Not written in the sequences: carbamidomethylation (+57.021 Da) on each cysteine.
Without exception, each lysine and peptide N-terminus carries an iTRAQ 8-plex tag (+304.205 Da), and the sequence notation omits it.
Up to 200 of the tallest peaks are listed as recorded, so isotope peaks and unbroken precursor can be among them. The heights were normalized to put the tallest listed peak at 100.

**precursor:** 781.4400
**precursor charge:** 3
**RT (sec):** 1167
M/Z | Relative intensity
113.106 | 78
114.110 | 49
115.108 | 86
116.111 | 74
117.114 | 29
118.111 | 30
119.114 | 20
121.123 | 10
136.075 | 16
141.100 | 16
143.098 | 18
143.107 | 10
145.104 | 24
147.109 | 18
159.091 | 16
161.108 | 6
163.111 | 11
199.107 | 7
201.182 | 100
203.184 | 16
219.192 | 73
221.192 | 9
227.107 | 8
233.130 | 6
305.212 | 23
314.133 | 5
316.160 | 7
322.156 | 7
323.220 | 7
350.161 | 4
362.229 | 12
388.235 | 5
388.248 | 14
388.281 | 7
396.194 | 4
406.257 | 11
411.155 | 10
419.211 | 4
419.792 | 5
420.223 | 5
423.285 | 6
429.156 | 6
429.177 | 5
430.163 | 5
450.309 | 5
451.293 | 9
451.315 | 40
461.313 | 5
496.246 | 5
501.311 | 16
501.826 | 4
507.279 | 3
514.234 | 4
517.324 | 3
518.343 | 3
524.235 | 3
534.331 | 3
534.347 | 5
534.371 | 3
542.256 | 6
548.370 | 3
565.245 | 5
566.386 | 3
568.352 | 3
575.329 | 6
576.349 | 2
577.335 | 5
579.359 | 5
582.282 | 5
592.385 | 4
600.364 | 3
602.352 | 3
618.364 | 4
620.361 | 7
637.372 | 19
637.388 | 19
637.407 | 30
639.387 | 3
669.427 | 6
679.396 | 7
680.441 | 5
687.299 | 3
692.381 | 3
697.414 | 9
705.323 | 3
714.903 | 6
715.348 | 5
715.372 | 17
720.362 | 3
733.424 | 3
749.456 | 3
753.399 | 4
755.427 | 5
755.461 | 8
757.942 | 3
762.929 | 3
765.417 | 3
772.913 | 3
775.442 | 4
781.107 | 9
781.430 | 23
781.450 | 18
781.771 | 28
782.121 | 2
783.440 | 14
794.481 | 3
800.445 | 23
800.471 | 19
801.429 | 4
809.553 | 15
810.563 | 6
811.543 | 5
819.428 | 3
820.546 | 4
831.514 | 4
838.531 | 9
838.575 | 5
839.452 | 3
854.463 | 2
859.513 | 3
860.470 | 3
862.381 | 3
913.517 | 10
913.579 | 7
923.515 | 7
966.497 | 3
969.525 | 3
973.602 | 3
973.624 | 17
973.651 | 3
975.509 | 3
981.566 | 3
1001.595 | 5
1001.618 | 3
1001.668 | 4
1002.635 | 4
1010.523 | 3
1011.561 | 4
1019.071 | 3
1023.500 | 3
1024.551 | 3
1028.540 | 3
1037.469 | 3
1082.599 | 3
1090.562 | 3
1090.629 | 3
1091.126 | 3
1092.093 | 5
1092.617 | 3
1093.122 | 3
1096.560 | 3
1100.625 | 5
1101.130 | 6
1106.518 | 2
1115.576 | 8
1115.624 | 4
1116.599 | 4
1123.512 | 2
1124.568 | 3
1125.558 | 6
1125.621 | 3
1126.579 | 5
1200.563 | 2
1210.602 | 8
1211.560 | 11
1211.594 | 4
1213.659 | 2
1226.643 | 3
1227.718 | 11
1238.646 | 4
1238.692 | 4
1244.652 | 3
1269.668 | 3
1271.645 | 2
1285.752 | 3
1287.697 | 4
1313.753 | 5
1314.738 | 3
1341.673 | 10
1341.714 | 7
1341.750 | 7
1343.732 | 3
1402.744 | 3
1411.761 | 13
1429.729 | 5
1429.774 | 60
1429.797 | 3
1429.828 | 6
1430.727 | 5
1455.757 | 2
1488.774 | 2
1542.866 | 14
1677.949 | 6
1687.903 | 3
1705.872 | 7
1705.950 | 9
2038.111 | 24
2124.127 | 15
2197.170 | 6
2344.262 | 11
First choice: TKYPESDIYWK (99%)
Molecular formula: C89[13C]21H168N23[15N]3O29
Error: -4.5 ppm
Explained intensity: 39%
Peak assignments: y1+ (451.32); y2+ (637.39); y3+ (800.47); y6+ (1115.62); y7+ (1244.65); y8+ (1341.71); b1+ (406.26); b2+ (838.58); b2++ (419.79); b3+ (1001.62); b3++ (501.31); b5+ (1227.72); b6+ (1314.74); b7+ (1429.77); b8+ (1542.87); b9+ (1705.95); y2-NH3+ (620.36); y3-NH3+ (783.44); y5-NH3+ (1011.56); y7-H2O+ (1226.64); b2-H2O+ (820.55); b7-H2O+ (1411.76); b8-H2O++ (762.93); b9-H2O+ (1687.90); a3+ (973.62); precursor-H2O+++ (775.44); int. PES (314.13); immonium Y (136.08); immonium W (159.09); tag ion (305.21); reporter (113.11); reporter (114.11); reporter (115.11); reporter (116.11); reporter (117.11); reporter (118.11); reporter (119.11); reporter (121.12)

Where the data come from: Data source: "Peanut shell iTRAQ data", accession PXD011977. Sample: Arachis hypogaea. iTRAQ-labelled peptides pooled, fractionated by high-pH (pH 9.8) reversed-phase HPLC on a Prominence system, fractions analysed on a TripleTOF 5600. Recorded for this sample: run type: fraction series; material: shell; extract: high-pH reversed-phase peptide fraction; itraq channels: mixed treatment conditions. The peptides come from proteins digested with trypsin. What were the spectra measured on? TripleTOF 5600.